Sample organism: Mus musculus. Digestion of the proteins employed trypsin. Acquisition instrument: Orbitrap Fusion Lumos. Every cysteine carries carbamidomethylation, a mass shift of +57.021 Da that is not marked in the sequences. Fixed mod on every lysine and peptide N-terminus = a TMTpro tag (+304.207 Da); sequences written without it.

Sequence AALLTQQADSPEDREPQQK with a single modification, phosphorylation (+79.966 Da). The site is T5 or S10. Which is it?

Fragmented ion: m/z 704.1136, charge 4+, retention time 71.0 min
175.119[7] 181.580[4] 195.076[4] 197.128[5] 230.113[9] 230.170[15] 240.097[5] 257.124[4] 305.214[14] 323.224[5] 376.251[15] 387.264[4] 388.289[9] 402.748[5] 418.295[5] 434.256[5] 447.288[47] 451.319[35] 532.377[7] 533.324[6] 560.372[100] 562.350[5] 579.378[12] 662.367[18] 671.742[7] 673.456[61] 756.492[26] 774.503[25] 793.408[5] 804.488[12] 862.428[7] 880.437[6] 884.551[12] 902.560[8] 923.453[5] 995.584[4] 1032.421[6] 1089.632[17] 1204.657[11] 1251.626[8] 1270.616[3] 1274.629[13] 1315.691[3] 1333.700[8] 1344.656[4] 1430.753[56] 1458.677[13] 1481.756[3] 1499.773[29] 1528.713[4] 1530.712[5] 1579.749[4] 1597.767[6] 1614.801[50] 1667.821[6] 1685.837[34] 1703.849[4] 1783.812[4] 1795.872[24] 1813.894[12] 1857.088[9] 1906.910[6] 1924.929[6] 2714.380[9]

The location is S10: AALLTQQADS[+79.9663]PEDREPQQK. Evidence: b5 at 774.503, b6 at 902.560 and y12 at 1783.812. Fits S10. Does not fit T5.

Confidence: high
Marked peaks:
| m/z | ion |
|---|---|
| 560.37 | b3 |
| 673.46 | b4 |
| 1430.75 | y9 |
| 1614.80 | y11-H3PO4 |
| 447.29 | b2 |
| 451.32 | y1 |
| 1685.84 | y12-H3PO4 |
| 1499.77 | y10-H3PO4 |
| 756.49 | b5-H2O |
| 774.50 | b5 |
| 1089.63 | y6 |
| 376.25 | b1 |
| 305.21 | intact tag |
| 1813.89 | y13-H3PO4 |
| 804.49 | y4 |
| 884.55 | b6-H2O |
| 579.38 | y2 |
| 1204.66 | y7 |
| 230.11 | internal-TQ |
| 902.56 | b6 |
| 1333.70 | y8 |
| 532.38 | a3 |
| 402.75 | y4++ |
| 562.35 | y2-NH3 |
| 257.12 | internal-QQ |
| 1579.75 | y10-H2O |
| 1783.81 | y12 |
| 1315.69 | y8-H2O |